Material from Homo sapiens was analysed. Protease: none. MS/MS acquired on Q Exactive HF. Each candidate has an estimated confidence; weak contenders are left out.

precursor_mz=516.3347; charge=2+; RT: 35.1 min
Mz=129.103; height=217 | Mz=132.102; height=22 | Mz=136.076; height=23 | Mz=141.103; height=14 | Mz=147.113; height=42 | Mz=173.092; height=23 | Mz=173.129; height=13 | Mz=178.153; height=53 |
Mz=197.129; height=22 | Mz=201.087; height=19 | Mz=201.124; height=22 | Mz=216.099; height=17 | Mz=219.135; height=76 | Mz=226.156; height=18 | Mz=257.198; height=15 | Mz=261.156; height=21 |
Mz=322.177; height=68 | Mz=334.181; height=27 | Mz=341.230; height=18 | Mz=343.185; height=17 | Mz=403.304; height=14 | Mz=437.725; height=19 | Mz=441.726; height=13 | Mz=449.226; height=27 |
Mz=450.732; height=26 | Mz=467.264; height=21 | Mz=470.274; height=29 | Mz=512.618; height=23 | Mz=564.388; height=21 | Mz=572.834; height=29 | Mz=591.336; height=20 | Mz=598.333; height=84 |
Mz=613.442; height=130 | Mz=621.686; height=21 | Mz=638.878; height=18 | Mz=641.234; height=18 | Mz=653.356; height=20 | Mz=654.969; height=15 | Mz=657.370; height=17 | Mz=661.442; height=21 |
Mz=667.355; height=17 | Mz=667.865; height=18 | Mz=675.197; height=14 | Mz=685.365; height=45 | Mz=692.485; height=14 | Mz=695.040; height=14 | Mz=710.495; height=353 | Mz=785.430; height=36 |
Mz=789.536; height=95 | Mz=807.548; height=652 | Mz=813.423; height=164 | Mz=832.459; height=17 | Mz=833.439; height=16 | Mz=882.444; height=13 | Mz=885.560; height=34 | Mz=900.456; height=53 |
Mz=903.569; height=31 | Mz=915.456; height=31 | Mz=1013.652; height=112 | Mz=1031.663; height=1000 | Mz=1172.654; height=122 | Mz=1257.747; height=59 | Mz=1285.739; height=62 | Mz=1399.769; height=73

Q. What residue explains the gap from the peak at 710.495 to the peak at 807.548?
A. The residue mass of proline (P) is 97.053, which matches the gap of 97.053.

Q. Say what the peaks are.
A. y1-H2O = 129.103, y1 = 147.113, a2 = 197.129, y2-H2O = 257.198, b3 = 322.177, y3 = 403.304, int. PPIKK = 564.388, y5 = 613.442, int. PPPIKK = 661.442, y6 = 710.495, y7 = 807.548, b8 = 885.560, prec = 1031.663

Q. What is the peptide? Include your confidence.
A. [Gln->pyro-Glu]-QLPPPIKKK
Conf.: very strong
Lower-ranked matches: nothing close

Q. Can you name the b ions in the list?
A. b3 and b8.

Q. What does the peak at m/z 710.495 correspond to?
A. m/z 710.495 is due to y6, that is, the last 6 residues (PPIKKK), charge 1+.

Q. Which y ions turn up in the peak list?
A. y1, y3, y5, y6 and y7.

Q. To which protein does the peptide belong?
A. U3 small nucleolar RNA-associated protein 4 homolog (UTP4, Q969X6), residues 674 to 682.